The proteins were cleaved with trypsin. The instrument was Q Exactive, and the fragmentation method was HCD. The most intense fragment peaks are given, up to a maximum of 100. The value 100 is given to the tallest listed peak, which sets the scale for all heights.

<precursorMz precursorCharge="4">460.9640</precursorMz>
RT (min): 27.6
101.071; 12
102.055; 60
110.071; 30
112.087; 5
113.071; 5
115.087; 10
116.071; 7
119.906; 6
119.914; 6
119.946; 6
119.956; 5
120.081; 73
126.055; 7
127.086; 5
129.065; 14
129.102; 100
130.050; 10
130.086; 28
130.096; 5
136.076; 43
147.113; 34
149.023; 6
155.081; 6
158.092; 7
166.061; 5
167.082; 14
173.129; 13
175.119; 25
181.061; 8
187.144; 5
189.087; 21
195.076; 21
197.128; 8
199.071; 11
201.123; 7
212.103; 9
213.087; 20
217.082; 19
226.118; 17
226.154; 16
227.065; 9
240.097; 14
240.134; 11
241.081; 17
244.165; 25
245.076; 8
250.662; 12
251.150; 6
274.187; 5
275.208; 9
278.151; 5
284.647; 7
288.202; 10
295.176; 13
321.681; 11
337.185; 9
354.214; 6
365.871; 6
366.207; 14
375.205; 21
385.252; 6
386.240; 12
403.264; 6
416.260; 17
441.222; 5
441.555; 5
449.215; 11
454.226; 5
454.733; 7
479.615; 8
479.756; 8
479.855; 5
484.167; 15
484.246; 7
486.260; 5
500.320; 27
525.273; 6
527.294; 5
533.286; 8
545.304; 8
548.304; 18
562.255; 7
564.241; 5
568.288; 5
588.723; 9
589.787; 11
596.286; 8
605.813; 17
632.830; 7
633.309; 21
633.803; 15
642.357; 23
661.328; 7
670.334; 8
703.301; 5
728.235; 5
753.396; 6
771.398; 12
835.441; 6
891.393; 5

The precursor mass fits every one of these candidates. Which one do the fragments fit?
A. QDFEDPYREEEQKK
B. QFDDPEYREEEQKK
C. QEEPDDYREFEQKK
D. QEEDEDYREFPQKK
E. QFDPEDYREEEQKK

The answer is D, QEEDEDYREFPQKK.

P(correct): 99%
Ion assignments: y1-18 at 129.102 | imm F at 120.081 | imm E at 102.055 | imm Y at 136.076 | y1 at 147.113 | y1-17 at 130.086 | y4 at 500.320 | y8^2 at 548.304 | y9^2 at 605.813 | b2-17 at 241.081 | b4-18 at 484.167 | b2-18 at 240.097 | y3-17 at 386.240 | y4^2 at 250.662 | a1 at 101.071 | int. YRE at 449.215 | y2 at 275.208 | b9-18^2 at 588.723 | int. YREF at 596.286 | y10^2 at 670.334 | y10-18^2 at 661.328 | y3 at 403.264 | y3-18 at 385.252 | int. PQK at 354.214 | y8^3 at 365.871 | b6-18 at 728.235 | int. EDYR at 564.241 | imm R-17 at 112.087